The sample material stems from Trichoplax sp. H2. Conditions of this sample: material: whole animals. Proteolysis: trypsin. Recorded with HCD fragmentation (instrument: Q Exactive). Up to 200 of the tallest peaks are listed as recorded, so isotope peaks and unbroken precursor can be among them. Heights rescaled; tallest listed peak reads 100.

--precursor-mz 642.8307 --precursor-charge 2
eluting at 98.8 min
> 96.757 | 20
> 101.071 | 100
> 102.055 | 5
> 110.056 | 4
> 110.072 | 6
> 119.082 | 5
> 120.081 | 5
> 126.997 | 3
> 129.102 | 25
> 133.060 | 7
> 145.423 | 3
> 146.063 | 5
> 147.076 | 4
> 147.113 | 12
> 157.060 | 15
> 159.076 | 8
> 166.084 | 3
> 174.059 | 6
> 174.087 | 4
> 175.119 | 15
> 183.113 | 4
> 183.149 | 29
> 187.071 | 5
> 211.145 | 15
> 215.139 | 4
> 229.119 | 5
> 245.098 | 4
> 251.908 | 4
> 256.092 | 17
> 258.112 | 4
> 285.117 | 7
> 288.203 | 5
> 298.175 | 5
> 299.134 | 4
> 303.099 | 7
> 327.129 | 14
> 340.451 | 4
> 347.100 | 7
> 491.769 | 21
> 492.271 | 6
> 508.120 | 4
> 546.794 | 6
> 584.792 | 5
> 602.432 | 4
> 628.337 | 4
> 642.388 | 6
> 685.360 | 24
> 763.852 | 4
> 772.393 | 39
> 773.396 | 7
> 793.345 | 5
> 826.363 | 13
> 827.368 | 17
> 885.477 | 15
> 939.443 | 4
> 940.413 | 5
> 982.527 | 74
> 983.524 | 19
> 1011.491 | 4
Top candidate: SSQPLSGPNELR
Posterior probability: 99%
Chemical formula: C53H89N17O20
Monoisotopic mass: 1283.6470 Da
Precursor mass error: -0.1 ppm
Bond coverage: 7 of 11
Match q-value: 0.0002
Protein: Myotubularin phosphatase domain-containing protein (TRIADDRAFT_28926, B3S431)
Neutral mass: 1283.647 Da
Order taken from the database: S1-Q3, P8-E10
Fragment matches:
y1	175.119
y2	288.203
y5	628.337
y6	685.360
y7	772.393
y8	885.477
y9	982.527
y9++	491.769
y10-H2O++	546.794
b2-H2O	157.060
b3-H2O	285.117
a2	147.076
internal PLS	298.175
immonium Q	101.071
immonium E	102.055
y9++ M+1	492.271
y7 M+1	773.396
y9 M+1	983.524